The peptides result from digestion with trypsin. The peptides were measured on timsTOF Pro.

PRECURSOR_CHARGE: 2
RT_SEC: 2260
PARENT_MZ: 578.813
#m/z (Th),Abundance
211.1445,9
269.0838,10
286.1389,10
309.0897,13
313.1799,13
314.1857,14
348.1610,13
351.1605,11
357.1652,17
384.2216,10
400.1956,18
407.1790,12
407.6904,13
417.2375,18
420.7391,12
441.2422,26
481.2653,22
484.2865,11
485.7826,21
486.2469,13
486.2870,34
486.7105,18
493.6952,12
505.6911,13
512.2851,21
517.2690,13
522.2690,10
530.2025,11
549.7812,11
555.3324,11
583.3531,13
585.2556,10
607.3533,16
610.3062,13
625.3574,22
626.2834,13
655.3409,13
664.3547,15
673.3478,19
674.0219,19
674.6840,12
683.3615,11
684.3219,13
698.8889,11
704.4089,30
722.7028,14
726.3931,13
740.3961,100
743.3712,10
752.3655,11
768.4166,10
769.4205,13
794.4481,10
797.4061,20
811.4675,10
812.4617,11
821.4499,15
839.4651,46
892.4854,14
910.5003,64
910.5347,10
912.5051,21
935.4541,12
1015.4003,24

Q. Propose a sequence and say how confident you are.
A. {"LAAGAGALDVAVE": "99%"}

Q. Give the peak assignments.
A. 417.24 [y4], 384.22 [b5], 441.24 [b6], 512.29 [b7], 625.36 [b8], 740.40 [b9], 839.47 [b10], 910.50 [b11], 607.35 [b8-H2O], 821.45 [b10-H2O], 892.49 [b11-H2O], 484.29 [a7], 811.47 [a10], 286.14 [internal DVA]